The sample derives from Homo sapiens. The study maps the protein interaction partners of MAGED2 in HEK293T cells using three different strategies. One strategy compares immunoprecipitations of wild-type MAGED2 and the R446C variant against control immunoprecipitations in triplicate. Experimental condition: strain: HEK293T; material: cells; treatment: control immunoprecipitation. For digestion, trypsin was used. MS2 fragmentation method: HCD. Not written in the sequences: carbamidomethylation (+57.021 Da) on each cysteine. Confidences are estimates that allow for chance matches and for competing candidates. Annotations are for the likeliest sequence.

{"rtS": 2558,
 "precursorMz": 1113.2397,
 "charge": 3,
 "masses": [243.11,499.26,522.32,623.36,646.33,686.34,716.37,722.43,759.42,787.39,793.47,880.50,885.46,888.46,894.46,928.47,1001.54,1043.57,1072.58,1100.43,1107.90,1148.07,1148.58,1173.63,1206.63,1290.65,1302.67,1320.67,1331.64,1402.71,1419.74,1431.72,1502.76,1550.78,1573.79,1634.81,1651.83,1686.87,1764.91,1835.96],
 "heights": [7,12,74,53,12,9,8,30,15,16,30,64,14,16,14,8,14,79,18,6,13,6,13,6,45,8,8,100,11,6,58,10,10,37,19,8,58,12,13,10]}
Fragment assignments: {"y4": 522.32, "y5 +T": 623.36, "y6 +V": 722.43, "y7 +A": 793.47, "y8 +S": 880.50, "y9 +Y": 1043.57, "y10 +Y": 1206.63, "y11 +N": 1320.67, "y12 +V": 1419.74, "y13 +M": 1550.78, "y14 +T": 1651.83, "y15 +I": 1764.91, "y16 +A": 1835.96, "b5": 499.26, "b6 +F": 646.33, "b7 +L": 759.42, "b8 +E": 888.46, "b9 +L": 1001.54, "b10 +A": 1072.58, "b11 +T": 1173.63, "b12 +E": 1302.67, "b13 +E": 1431.72, "b14 +A": 1502.76, "b15 +A": 1573.79, "b15++": 787.39, "b16 +I": 1686.87, "b17++ +T": 894.46, "b21++": 1148.07, "y12-NH3": 1402.71, "y14-NH3": 1634.81, "b17-H2O++": 885.46, "internal-NQ": 243.11, "b21++ isotope": 1148.58}
Best candidate: GKNQAFLELATEEAAITMVNYYSAVTPHLR (very high)
PTMs: none
Precursor error: +4.8 ppm
Intensity explained: 93%
Backbone bonds with an ion: 22 of 29
Protein: Polypyrimidine tract-binding protein 2 (PTBP2, Q9UKA9)
Species: Homo sapiens
Observed mass: 3336.697 Da